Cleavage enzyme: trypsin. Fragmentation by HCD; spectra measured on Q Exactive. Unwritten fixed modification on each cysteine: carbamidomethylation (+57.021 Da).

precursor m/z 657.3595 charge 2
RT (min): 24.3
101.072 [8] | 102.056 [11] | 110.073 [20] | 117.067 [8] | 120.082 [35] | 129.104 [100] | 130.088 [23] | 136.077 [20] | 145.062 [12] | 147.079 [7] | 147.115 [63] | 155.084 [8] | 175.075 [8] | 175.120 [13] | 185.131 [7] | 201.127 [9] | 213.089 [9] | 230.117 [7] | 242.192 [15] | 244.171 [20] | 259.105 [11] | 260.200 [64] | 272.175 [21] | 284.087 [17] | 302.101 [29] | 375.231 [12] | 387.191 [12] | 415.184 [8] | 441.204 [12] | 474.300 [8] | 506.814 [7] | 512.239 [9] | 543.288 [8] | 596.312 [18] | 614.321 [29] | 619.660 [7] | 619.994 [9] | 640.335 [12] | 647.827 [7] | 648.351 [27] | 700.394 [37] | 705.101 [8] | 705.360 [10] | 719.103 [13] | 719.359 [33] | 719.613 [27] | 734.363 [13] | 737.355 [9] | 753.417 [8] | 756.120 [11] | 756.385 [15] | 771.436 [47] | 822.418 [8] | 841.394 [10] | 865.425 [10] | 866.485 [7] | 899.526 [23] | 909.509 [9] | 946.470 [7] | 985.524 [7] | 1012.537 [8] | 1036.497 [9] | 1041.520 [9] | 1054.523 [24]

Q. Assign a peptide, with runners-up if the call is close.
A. EGDLKAPEVDIK
Estimated probability: 0.99

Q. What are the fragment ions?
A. 102.056 [a1] | 129.104 [y1-H2O] | 130.088 [y1-NH3] | 147.115 [y1] | 242.192 [y2-H2O] | 260.200 [y2] | 284.087 [b3-H2O] | 302.101 [b3] | 375.231 [y3] | 387.191 [a4] | 415.184 [b4] | 441.204 [int(PEVD)] | 474.300 [y4] | 506.814 [y9++] | 543.288 [b5] | 596.312 [b6-H2O] | 614.321 [b6] | 648.351 [p-H2O++] | 700.394 [y6] | 753.417 [y7-H2O] | 771.436 [y7] | 822.418 [b8-H2O] | 899.526 [y8] | 1036.497 [b10-H2O] | 1054.523 [b10]

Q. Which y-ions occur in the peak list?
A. y1, y2, y3, y4, y6, y7, y8 and y9.

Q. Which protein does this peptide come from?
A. Neuroblast differentiation-associated protein AHNAK (AHNAK, Q09666), residues 4027 to 4038.